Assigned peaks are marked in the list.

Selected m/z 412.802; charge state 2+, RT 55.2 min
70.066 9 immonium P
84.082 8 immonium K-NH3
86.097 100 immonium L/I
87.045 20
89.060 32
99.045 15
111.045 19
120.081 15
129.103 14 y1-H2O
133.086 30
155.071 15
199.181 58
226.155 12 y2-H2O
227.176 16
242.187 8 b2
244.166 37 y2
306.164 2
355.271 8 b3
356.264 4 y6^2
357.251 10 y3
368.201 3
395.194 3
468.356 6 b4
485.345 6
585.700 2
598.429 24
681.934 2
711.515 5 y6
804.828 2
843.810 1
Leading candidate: LKILIPK
Reliability: 98%
Monoisotopic mass: 823.5895 Da
Protein match: SNARE associated Golgi protein, putative (PF3D7_0611000, C6KSV5)
Protein's organism: Plasmodium falciparum
Precursor neutral mass: 823.589 Da
Stretches of unproven order: P6-K7

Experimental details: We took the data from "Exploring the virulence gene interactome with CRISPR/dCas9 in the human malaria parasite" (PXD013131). Sample origin: Plasmodium falciparum 3D7. The study identifies proteins associated with var virulence gene regulatory elements in Plasmodium falciparum by targeting a tagged, catalytically inactive Cas9 to var promoters or introns, cross-linking, and immunoprecipitating chromatin for label-free proteomics. A non-targeted dCas9 strain served as background control, with replicate immunoprecipitations per strain. Sample details: strain: 3D7. The digestion used trypsin. Fragmentation: HCD; instrument: Q Exactive HF-X.